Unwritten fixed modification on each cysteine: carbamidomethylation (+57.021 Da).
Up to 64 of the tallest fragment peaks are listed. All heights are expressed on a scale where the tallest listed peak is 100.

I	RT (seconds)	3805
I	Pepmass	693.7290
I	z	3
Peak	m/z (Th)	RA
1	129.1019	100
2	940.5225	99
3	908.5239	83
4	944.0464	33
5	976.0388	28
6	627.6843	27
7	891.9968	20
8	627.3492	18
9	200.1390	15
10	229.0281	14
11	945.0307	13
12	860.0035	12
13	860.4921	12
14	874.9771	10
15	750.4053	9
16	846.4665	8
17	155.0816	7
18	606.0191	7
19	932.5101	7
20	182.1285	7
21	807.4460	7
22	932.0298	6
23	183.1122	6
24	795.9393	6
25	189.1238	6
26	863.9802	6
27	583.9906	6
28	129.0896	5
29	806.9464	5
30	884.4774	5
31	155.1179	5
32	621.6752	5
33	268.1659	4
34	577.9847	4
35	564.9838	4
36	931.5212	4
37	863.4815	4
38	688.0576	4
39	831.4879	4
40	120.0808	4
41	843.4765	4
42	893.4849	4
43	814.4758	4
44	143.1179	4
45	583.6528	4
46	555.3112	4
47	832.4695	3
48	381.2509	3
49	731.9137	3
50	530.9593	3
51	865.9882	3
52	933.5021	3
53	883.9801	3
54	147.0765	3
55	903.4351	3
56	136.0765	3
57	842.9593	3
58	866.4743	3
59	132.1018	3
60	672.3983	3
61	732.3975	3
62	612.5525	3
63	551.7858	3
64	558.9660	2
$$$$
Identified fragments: y1 (132.1018); y2 (189.1238); y13++ (750.4053); y14++ (806.9464); y15++ (863.4815); y16++ (891.9968); y17++ (940.5225); y17+++ (627.3492); y18++ (976.0388); b2 (200.1390); b15++ (831.4879); y16-CH4SO++ (860.0035); y17-CH4SO++ (908.5239); y17-H2O++ (931.5212); y18-CH4SO++ (944.0464); b2-H2O (182.1285); b2-NH3 (183.1122); prec-CH4SO+++ (672.3983); prec-NH3+++ (688.0576); int(PGI) (268.1659); int(PGII) (381.2509); y17+++ 13C (627.6843); y14++ 13C (807.4460); y15++ 13C (863.9802); y17-H2O++ 13C (932.0298)
Rank 1: KAPGIIPRISVREPM(ox)QTGI - confident, 99%
Modifications: oxidation on M15; Molecular formula: C91H159N27O26S; Theoretical neutral mass: 2078.1670 Da; Backbone bonds with an ion: 9 of 18; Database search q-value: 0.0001; Species: Homo sapiens; Stretches of unproven order: P7-M15, Q16-T17

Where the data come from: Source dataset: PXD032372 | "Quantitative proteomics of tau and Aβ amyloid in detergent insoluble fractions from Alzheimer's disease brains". Biological source: Homo sapiens. Experimental condition: material: frontal cortex; clinical group: Alzheimer's disease. Digested with Lys-N. These are HCD spectra acquired on Orbitrap Eclipse.